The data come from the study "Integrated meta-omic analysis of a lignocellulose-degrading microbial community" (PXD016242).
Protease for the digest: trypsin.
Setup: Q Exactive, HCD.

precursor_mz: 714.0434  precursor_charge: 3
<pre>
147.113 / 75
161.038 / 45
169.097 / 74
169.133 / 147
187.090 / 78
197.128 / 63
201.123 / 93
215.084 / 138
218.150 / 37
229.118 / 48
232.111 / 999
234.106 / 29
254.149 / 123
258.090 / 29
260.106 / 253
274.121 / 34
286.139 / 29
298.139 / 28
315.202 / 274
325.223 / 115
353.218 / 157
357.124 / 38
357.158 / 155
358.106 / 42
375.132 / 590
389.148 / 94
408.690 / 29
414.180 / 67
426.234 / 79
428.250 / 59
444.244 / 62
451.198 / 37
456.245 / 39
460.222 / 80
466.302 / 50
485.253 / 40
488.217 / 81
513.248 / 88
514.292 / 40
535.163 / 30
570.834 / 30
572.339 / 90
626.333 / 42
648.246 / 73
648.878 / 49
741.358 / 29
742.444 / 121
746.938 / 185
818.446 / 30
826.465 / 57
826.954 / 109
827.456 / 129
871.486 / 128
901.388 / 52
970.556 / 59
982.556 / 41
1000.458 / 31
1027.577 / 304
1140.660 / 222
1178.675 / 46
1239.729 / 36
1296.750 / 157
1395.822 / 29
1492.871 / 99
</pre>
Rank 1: C(cam)VDIC(cam)PVGVIGVEGIKEPAK
Certainty: firm, 99%
Modifications: carbamidomethylation on C1 and carbamidomethylation on C5
Chemical formula: C93H158N24O29S2
Theoretical neutral mass: 2139.1068 Da
Bonds covered: 17 of 19
Protein: Polyferredoxin protein MvhB (mvhB, Q50784)
Position in protein: 113-132
Observed mass: 2139.108 Da
Matched peaks: 147.113 (y1); 169.097 (internal-PA); 169.133 (internal-PV-CO); 197.128 (internal-PV); 201.123 (y2-NH3); 218.150 (y2); 229.118 (internal-DI); 232.111 (a2); 254.149 (internal-PVG); 258.090 (internal-C(cam)P); 260.106 (b2); 274.121 (internal-IC(cam)); 286.139 (internal-GVE); 298.139 (internal-EPA); 315.202 (y3); 353.218 (internal-PVGV); 357.124 (b3-H2O); 357.158 (internal-C(cam)PV); 375.132 (b3); 389.148 (internal-DIC(cam)); 414.180 (internal-C(cam)PVG); 426.234 (y4-H2O); 428.250 (internal-EGIK); 444.244 (y4); 460.222 (a4); 466.302 (internal-PVGVI); 488.217 (b4); 514.292 (y10++); 570.834 (y11++); 572.339 (y5); 648.246 (b5); 648.878 (y13++); 742.444 (y7); 746.938 (y15++); 818.446 (y16-NH3++); 826.954 (y16++); 827.456 (y16++ isotope); 871.486 (y8); 901.388 (b8); 970.556 (y9); 1000.458 (b9); 1027.577 (y10); 1140.660 (y11); 1239.729 (y12); 1296.750 (y13); 1395.822 (y14); 1492.871 (y15)